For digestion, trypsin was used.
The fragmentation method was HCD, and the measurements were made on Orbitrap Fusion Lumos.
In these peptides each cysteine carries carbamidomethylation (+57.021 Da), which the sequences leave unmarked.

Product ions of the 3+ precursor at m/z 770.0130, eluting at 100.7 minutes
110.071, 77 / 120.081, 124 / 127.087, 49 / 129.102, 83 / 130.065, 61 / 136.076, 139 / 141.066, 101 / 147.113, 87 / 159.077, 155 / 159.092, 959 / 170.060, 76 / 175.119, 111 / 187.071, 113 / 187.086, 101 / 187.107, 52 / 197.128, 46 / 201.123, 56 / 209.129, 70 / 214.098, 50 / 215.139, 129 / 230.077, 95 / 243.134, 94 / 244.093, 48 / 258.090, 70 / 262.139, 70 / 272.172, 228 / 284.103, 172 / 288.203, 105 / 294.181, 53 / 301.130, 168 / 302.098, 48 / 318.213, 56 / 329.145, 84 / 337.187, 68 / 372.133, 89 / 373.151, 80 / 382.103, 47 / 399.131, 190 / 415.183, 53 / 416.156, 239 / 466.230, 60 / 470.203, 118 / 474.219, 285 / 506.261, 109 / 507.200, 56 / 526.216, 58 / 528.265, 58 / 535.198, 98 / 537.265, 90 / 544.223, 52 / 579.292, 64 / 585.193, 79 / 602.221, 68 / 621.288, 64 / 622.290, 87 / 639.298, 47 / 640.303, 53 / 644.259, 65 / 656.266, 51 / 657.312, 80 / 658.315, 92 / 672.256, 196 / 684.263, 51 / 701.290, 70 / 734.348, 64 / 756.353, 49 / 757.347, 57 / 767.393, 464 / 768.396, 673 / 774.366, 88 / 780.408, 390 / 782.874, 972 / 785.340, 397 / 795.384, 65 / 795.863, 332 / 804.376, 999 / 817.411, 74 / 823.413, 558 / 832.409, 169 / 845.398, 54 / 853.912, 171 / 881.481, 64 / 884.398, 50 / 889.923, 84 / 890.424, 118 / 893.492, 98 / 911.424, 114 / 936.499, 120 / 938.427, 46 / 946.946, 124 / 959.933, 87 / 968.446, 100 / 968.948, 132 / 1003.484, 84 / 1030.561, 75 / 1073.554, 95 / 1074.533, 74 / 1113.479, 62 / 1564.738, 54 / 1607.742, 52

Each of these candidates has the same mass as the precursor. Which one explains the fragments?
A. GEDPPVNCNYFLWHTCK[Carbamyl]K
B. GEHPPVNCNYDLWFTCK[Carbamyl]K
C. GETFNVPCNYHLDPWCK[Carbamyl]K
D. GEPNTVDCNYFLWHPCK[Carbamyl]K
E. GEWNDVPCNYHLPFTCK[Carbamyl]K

Choose E, GEWNDVPCNYHLPFTCK[Carbamyl]K. Matched b and y ions by option: 5 for A, 4 for B, 3 for C, 4 for D and 15 for E.

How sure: fairly confident, 90%
Identified fragments:
804.376 → y12++
159.092 → immonium W
823.413 → y6
785.340 → int. PCNYHL
795.863 → y12-NH3++
416.156 → int. WND
672.256 → int. PCNYH
853.912 → y13++
159.077 → a2
136.076 → immonium Y
968.948 → y15++ isotope
120.081 → immonium F
936.499 → y7
911.424 → y14++
187.071 → b2
968.446 → y15++
535.198 → int. PCNY
1073.554 → y8
372.133 → int. PCN
959.933 → y15-NH3++
147.113 → y1
329.145 → int. NDV
129.102 → y1-H2O
373.151 → b3
585.193 → b5-NH3
110.071 → immonium H
701.290 → b6
602.221 → b5
579.292 → y4
318.213 → y2
845.398 → y13-NH3++
1607.742 → y12
684.263 → b6-NH3